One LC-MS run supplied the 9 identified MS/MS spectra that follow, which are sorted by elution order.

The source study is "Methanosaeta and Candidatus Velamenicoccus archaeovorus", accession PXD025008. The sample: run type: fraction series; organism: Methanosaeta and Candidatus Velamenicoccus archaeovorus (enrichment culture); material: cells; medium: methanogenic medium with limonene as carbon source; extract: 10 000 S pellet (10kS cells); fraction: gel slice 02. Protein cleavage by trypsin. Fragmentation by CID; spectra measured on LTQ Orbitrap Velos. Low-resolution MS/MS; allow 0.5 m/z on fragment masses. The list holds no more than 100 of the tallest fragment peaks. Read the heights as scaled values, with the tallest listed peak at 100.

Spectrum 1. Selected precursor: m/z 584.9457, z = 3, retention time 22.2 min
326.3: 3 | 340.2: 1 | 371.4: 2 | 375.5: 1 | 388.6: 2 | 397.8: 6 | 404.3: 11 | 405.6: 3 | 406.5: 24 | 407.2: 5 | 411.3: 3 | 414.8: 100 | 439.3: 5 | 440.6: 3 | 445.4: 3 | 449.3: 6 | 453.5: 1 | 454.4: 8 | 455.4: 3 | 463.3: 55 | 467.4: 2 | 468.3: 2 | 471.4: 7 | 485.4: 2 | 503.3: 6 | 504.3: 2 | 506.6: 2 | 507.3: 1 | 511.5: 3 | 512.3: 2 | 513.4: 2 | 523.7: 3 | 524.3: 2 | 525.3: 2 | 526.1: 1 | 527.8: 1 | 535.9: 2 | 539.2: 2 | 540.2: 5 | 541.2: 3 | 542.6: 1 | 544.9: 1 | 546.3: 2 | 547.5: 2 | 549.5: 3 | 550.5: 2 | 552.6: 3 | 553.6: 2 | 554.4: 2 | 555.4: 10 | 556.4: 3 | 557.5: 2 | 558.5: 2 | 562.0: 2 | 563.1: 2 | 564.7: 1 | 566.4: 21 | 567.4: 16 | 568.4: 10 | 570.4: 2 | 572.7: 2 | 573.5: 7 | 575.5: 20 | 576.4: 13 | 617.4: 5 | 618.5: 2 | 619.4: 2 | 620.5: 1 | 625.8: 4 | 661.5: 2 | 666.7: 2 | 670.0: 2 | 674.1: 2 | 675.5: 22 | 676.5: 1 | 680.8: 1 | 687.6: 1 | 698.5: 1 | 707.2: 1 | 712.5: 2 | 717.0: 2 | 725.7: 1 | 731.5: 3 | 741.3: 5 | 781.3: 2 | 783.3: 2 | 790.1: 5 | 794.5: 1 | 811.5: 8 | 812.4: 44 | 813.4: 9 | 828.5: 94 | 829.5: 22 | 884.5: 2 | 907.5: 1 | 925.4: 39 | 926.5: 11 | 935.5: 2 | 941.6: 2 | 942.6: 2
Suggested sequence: NHDTSGEALPNNVTQR
Chance of being right: 0.99
Peak identities: y3 +TQR at 404.3 | y5 +NV at 617.4 | y6 +N at 731.5 | y7 +P at 828.5 | y7^2 at 414.8 | y8^2 +L at 471.4 | b5 at 555.4 | b7 +GE at 741.3 | b8 +A at 812.4 | b8^2 at 406.5 | b9 +L at 925.4 | b9^2 at 463.3 | b12^2 +PNN at 625.8 | b13^2 +V at 675.5 | b9-18^2 at 454.4 | b5 13C at 556.4 | y5 13C at 618.5 | b8 13C at 813.4 | y7 13C at 829.5 | b9 13C at 926.5

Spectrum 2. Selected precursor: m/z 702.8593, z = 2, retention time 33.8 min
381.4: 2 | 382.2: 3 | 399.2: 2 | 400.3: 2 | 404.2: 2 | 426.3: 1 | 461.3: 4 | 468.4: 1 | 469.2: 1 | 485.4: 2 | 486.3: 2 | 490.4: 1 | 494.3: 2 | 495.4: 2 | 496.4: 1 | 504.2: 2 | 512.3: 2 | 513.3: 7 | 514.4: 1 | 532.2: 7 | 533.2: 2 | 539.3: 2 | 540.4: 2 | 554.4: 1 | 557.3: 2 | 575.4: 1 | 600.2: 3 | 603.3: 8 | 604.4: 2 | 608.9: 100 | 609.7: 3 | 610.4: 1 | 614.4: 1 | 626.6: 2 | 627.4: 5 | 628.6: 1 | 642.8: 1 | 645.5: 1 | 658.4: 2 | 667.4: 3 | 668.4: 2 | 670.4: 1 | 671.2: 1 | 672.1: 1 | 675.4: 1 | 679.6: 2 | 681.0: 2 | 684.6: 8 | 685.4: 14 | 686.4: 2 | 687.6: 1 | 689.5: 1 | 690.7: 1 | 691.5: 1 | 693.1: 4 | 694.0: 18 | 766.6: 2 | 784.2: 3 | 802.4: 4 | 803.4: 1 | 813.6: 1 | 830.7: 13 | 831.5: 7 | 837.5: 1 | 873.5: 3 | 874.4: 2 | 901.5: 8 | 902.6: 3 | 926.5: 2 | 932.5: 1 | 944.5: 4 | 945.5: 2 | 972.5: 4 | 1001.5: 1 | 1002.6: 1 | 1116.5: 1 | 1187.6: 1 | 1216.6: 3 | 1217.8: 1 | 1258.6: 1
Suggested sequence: STPFAAQVAAGDAAK
Chance of being right: 0.99
Peak identities: y5 at 461.3 | y6 +A at 532.2 | y7 +A at 603.3 | y9 +QV at 830.7 | y10 +A at 901.5 | y11 +A at 972.5 | y13 +PF at 1216.6 | y13^2 at 608.9 | b8 at 802.4 | b9 +A at 873.5 | b10 +A at 944.5 | b6-18 at 557.3 | b7-18 or y8-17 at 685.4 | prec-18^2 at 694.0 | y6 13C at 533.2 | y7 13C at 604.4 | b8 13C at 803.4 | y9 13C at 831.5 | b9 13C at 874.4 | y10 13C at 902.6 | b10 13C at 945.5 | y13 13C at 1217.8

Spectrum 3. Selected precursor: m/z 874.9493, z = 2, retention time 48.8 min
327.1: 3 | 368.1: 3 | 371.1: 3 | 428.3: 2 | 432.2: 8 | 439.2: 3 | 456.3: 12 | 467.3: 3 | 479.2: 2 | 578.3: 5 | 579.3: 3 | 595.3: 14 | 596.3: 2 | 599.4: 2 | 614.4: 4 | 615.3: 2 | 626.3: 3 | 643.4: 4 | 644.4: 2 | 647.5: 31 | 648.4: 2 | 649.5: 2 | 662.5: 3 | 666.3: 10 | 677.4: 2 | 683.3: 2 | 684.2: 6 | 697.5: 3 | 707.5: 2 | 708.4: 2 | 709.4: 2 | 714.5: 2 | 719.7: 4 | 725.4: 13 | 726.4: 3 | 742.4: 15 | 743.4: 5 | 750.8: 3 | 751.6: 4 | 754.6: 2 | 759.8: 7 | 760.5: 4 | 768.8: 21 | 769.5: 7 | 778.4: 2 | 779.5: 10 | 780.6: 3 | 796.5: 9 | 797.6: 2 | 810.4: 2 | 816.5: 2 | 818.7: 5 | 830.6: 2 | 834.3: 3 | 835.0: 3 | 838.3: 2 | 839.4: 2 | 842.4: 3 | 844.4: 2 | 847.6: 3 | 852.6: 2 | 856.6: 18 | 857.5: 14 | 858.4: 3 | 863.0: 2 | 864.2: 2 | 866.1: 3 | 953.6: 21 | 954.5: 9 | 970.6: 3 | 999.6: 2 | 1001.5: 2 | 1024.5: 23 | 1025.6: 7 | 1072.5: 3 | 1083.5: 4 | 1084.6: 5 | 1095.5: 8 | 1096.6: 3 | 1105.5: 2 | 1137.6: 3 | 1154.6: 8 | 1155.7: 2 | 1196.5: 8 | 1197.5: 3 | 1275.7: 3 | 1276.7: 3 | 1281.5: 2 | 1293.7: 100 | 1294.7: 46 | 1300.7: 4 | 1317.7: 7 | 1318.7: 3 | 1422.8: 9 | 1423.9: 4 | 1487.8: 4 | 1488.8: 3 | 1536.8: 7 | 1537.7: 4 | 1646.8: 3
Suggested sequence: IVNEPTAAC(+71.04)LAYGLDK
Chance of being right: 0.99
Peak identities: y4 at 432.2 | y5 +Y at 595.3 | y6 +A at 666.3 | y7 +L at 779.5 | y8 +C(+71.04) at 953.6 | y9 +A at 1024.5 | y10 +A at 1095.5 | y12 +PT at 1293.7 | y12^2 at 647.5 | y13 +E at 1422.8 | y14 +N at 1536.8 | y14^2 at 768.8 | b3 +IVN at 327.1 | b4 +E at 456.3 | b7 +PTA at 725.4 | b8 +A at 796.5 | b9 +C(+71.04) at 970.6 | b10 +L at 1083.5 | b11 +A at 1154.6 | b12 +Y at 1317.7 | b14 +GL at 1487.8 | y5-17 at 578.3 | y12-18 at 1275.7 | b4-17 at 439.2 | b7-18 at 707.5 | b8-18 at 778.4 | b11-17 at 1137.6 | b12-17 at 1300.7 | a4 at 428.3 | a7 at 697.5 | y5-17 13C at 579.3 | y5 13C at 596.3 | b7 13C at 726.4 | y7 13C at 780.6 | b8 13C at 797.6 | y8 13C at 954.5 | y9 13C at 1025.6 | y10 13C at 1096.6 | b11 13C at 1155.7 | y12 13C at 1294.7 | b12 13C at 1318.7 | y13 13C at 1423.9 | b14 13C at 1488.8 | y14 13C at 1537.7

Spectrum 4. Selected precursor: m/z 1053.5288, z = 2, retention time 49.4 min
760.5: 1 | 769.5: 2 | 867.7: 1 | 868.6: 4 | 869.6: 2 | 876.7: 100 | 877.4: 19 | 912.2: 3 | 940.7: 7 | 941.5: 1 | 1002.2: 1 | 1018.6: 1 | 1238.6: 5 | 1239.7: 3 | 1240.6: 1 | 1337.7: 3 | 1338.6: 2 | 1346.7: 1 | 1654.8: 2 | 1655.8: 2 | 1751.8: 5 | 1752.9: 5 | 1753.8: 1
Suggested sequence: LIGAPPGYVGYEEGGQLTER
Chance of being right: 0.90
Peak identities: y7 at 760.5 | y9 +EE at 1018.6 | y11 +GY at 1238.6 | y12 +V at 1337.7 | y15 +PGY at 1654.8 | y16 +P at 1751.8 | y16^2 at 876.7 | y17^2 +A at 912.2 | y18^2 +G at 940.7 | b8 at 769.5 | b9 +V at 868.6 | b13 at 1346.7 | b9 13C at 869.6 | y11 13C at 1239.7 | y12 13C at 1338.6 | y15 13C at 1655.8 | y16 13C at 1752.9

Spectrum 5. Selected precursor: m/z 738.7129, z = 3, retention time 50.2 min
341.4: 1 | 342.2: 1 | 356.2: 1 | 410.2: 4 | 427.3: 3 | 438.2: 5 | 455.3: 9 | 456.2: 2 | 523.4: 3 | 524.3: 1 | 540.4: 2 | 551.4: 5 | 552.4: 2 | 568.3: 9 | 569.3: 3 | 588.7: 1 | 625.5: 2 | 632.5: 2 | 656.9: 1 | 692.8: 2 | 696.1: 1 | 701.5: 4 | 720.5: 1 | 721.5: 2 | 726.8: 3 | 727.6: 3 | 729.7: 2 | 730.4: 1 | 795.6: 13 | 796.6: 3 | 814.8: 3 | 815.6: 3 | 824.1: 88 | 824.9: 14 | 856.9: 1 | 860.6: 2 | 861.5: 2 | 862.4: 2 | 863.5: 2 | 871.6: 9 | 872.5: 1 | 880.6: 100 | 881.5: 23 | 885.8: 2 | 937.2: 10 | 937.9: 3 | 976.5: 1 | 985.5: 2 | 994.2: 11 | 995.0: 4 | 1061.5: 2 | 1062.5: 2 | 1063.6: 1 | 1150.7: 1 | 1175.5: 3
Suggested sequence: AGVNIIGTSPESIDIAEDREK
Chance of being right: 0.90
Peak identities: y10 at 1175.5 | y12^2 +PE at 701.5 | y14^2 +TS at 795.6 | y15^2 +G at 824.1 | y16^2 +I at 880.6 | y17^2 +I at 937.2 | y18^2 +N at 994.2 | b5 at 455.3 | b6 +I at 568.3 | b7 +G at 625.5 | y16-18^2 at 871.6 | b5-17 at 438.2 | b6-17 at 551.4 | a5 at 427.3 | b5 13C at 456.2 | b6-17 13C at 552.4 | b6 13C at 569.3

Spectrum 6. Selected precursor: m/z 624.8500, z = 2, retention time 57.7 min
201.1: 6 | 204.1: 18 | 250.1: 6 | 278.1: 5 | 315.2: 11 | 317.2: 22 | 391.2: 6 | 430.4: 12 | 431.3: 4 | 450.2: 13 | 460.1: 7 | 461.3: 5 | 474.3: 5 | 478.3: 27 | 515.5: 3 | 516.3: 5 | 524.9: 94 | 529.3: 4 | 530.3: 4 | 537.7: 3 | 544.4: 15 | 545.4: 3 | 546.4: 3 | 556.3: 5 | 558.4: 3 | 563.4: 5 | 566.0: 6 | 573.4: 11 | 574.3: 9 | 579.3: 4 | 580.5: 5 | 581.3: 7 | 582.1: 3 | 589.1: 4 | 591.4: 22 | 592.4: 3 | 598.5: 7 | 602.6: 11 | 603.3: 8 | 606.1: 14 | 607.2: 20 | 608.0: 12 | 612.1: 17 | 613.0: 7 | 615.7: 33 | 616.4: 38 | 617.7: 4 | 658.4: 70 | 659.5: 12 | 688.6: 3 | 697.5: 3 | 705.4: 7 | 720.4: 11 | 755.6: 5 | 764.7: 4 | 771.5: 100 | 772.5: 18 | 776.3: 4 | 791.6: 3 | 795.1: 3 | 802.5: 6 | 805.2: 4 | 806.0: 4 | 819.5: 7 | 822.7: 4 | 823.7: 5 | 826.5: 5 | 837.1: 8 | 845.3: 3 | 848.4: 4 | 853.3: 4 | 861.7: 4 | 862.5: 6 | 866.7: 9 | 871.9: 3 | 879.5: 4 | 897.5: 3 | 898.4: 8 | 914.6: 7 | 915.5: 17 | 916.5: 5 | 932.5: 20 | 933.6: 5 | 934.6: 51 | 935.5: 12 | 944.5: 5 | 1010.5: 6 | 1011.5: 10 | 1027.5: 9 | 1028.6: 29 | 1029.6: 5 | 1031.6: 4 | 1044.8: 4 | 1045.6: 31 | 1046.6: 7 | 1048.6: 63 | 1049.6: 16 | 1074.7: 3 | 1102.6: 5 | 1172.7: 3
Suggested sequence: SLNYLNNILGK
Chance of being right: 0.99
Peak identities: y2 +GK at 204.1 | y3 +L at 317.2 | y4 +I at 430.4 | y5 +N at 544.4 | y6 +N at 658.4 | y7 +L at 771.5 | y8 +Y at 934.6 | y9 +N at 1048.6 | y9^2 at 524.9 | b2 +SL at 201.1 | b3 +N at 315.2 | b4 +Y at 478.3 | b5 +L at 591.4 | b6 +N at 705.4 | b7 +N at 819.5 | b8 +I at 932.5 | b9 +L at 1045.6 | b10 +G at 1102.6 | y9-17 at 1031.6 | b5-18 at 573.4 | b7-17 at 802.5 | b8-18 at 914.6 | b8-17 at 915.5 | b9-18 at 1027.5 | b9-17 at 1028.6 | a4 at 450.2 | a10 at 1074.7 | prec-18^2 at 615.7 | y4 13C at 431.3 | y5 13C at 545.4 | b5 13C at 592.4 | y6 13C at 659.5 | y7 13C at 772.5 | b8 13C at 933.6 | y8 13C at 935.5 | b9-17 13C at 1029.6 | b9 13C at 1046.6 | y9 13C at 1049.6

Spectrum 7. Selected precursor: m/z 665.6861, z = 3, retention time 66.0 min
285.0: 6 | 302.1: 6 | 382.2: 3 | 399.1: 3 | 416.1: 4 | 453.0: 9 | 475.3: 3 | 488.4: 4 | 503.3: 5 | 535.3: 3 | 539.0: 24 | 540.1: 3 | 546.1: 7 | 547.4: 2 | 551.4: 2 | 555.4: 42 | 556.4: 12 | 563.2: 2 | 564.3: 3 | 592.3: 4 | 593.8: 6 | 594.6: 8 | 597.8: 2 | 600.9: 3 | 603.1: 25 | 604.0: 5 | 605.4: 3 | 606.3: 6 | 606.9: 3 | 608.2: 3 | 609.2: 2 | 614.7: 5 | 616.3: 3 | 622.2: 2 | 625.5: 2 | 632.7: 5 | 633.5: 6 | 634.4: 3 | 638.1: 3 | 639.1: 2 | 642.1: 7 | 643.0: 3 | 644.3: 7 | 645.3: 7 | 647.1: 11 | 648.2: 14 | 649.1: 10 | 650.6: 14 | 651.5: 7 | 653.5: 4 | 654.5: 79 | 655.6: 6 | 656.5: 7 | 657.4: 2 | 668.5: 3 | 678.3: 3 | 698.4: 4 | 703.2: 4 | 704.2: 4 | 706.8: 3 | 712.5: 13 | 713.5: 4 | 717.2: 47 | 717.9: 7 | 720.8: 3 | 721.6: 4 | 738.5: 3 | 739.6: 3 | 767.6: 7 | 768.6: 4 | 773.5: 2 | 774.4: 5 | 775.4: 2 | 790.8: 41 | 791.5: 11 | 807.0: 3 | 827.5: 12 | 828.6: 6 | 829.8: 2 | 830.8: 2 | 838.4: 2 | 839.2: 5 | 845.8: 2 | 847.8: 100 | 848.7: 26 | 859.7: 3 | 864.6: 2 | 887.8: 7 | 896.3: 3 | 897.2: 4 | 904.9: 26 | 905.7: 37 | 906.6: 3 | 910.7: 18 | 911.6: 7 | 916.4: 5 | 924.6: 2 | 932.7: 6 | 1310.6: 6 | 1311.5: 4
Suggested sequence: WDNFDLQTAHVIPALVR
Chance of being right: 0.99
Peak identities: y5 at 555.4 | y7 +VI at 767.6 | y8^2 +H at 453.0 | y10^2 +TA at 539.0 | y11^2 +Q at 603.1 | y13^2 +DL at 717.2 | y14^2 +F at 790.8 | y15^2 +N at 847.8 | b5 at 678.3 | y6-18 or y12-18^2 at 650.6 | y8 or y16^2 at 904.9 | y5 13C at 556.4 | y7 13C at 768.6

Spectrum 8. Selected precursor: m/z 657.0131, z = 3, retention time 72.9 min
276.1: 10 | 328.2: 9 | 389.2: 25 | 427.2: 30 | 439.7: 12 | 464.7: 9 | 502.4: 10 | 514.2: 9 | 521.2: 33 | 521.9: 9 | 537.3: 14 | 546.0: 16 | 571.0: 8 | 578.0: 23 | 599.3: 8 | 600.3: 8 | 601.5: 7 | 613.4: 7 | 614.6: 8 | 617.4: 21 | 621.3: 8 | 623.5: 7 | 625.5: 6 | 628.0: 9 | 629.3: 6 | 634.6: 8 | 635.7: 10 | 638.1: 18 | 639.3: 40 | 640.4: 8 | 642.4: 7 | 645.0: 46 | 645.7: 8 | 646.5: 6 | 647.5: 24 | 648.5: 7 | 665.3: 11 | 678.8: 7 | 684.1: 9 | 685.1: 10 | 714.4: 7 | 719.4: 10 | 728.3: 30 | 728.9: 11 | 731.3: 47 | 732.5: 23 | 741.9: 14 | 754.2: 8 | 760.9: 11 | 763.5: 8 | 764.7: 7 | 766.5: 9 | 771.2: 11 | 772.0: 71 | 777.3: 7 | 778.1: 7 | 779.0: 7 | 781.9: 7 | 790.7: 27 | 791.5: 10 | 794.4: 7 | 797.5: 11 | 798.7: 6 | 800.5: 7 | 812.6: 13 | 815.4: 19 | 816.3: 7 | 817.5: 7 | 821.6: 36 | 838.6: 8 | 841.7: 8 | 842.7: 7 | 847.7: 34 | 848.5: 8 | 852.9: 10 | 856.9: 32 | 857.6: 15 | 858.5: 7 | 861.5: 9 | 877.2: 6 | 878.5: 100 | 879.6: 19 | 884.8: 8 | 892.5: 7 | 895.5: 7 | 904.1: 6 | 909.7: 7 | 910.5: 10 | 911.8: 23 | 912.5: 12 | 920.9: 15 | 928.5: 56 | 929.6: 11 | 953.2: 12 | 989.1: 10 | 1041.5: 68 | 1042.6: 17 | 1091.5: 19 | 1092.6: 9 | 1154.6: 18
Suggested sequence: GAQAVSSTLLYFNDIIEK
Chance of being right: 0.99
Peak identities: y2 +EK at 276.1 | y3 +I at 389.2 | y4 +I at 502.4 | y5 +D at 617.4 | y6 +N at 731.3 | y7 +F at 878.5 | y7^2 at 439.7 | y8 +Y at 1041.5 | y8^2 at 521.2 | y9 +L at 1154.6 | y9^2 at 578.0 | y10^2 +L at 634.6 | y11^2 +T at 685.1 | y12^2 +S at 728.3 | y13^2 +S at 772.0 | y14^2 +V at 821.6 | y15^2 +A at 856.9 | y16^2 +Q at 920.9 | b4 at 328.2 | b5 +V at 427.2 | b6 +S at 514.2 | b9 +STL at 815.4 | b10 +L at 928.5 | b10^2 at 464.7 | b11 +Y at 1091.5 | b16^2 at 847.7 | y5-18 at 599.3 | y5-17 at 600.3 | y6-17 at 714.4 | b11-18^2 at 537.3 | b15-18^2 at 781.9 | y6 13C at 732.5 | b9 13C at 816.3 | y7 13C at 879.6 | b10 13C at 929.6 | y8 13C at 1042.6 | b11 13C at 1092.6

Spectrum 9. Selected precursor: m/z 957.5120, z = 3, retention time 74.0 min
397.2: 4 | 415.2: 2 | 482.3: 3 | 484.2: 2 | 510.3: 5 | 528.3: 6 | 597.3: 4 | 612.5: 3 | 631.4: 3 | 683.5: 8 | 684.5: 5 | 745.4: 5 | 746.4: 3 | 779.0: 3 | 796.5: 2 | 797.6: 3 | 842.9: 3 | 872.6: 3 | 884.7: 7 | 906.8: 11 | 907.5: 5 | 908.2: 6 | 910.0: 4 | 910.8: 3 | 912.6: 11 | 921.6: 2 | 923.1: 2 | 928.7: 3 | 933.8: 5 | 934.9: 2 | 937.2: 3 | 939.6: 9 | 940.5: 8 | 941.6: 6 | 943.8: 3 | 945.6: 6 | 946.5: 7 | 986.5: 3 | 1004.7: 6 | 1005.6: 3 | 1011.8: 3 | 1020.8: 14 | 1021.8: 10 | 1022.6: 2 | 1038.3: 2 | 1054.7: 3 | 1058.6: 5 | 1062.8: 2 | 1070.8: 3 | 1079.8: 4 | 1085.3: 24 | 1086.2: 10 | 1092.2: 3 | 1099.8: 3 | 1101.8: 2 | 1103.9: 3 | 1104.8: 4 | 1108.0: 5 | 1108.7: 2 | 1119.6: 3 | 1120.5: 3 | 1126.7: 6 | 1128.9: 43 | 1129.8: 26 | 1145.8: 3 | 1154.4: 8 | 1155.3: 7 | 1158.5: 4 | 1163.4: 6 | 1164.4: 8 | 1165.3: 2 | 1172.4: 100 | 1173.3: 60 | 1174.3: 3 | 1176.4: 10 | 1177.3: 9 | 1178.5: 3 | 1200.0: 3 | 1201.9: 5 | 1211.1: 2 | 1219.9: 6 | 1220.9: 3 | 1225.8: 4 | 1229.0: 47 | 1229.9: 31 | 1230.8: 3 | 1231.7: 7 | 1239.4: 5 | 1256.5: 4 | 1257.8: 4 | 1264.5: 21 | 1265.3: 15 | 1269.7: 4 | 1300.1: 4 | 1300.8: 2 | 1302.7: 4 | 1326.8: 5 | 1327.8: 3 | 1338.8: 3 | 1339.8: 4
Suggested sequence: AGGSAALSSENIQEAAVLFLAENKPALAK
Chance of being right: 0.99
Peak identities: y10 at 1054.7 | y17^2 at 906.8 | y19^2 +NI at 1020.8 | y20^2 +E at 1085.3 | y21^2 +S at 1128.9 | y22^2 +S at 1172.4 | y23^2 +L at 1229.0 | y24^2 +A at 1264.5 | b6 at 415.2 | b7 +L at 528.3 | b12 at 1058.6